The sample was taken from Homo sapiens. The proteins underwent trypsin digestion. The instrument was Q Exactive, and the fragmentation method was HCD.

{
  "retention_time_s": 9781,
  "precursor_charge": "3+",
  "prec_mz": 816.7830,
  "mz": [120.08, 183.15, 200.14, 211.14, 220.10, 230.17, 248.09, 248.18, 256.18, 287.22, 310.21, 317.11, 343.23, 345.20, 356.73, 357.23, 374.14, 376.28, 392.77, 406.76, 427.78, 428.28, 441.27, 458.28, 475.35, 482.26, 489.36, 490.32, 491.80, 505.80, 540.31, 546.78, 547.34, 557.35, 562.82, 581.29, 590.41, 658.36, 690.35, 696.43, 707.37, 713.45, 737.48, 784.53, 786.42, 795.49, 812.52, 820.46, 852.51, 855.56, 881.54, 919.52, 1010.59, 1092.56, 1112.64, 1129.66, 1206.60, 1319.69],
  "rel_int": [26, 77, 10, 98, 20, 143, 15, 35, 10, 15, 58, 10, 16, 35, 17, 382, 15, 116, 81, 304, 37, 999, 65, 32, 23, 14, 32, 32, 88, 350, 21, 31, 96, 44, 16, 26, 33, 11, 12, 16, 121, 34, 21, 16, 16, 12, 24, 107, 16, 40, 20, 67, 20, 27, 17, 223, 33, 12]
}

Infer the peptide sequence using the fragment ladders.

Precursor record: m/z 816.7830 | charge 3+ | neutral mass 2447.327 Da.

The y ladder begins at 19.018 (water plus a proton) and is read from the C-terminus:
y1 376.28: +357.26 = K(+229.16)
y2 490.32: +114.04 = N
y3 547.34: +57.02 = G
y4 707.37: +160.03 = C(+57.02)
y5 820.46: +113.09 = L/I
y6 919.52: +99.06 = V
y8 1129.66: +210.14 = a mass that would fit L/I + P
What is left from the last y ion to MH+: 1318.67 = an unread stretch

b series, read from the N-terminus, beginning at a proton (1.007):
b1 345.20: +344.19 = D with the terminal +229.16
b2 458.28: +113.08 = L/I
b3 557.35: +99.07 = V
b4 713.45: +156.10 = R
b5 812.52: +99.07 = V
b? 1092.56: +280.04 = an unread stretch
b? 1206.60: +114.04 = N
b? 1319.69: +113.09 = L/I

So far the sequence reads [TMT6plex]-DLVRV<280.04>NL<210.14>VLC[Carbamidomethyl]GNK[TMT6plex], with masses in place of the unread parts. Leu and Ile weigh the same, so both are written L.

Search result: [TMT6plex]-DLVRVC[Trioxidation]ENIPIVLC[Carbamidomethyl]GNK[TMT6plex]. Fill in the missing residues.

The gap of 280.04 is C[Trioxidation]E, calculated 280.037.
The gap of 210.14 is PI, calculated 210.137.
Its calculated mass is 2447.328 Da, and the precursor gives 2447.327.

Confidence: 0.90
Explained peaks:
| m/z | ion |
|---|---|
| 376.28 | y1 |
| 490.32 | y2 |
| 547.34 | y3 |
| 707.37 | y4 |
| 820.46 | y5 |
| 919.52 | y6 |
| 1129.66 | y8 |
| 345.20 | b1 |
| 458.28 | b2 |
| 557.35 | b3 |
| 713.45 | b4 |
| 357.23 | b4++ |
| 812.52 | b5 |
| 406.76 | b5++ |
| 482.26 | b6++ |
| 1092.56 | b7 |
| 546.78 | b7++ |
| 1206.60 | b8 |
| 1319.69 | b9 |
| 690.35 | y4-NH3 |
| 1112.64 | y8-NH3 |
| 696.43 | b4-NH3 |
| 795.49 | b5-NH3 |
| 784.53 | a5 |
| 183.15 | int. IP-CO |
| 211.14 | int. IP |
| 256.18 | int. VR |
| 310.21 | int. PIV |
| 230.17 | intact tag |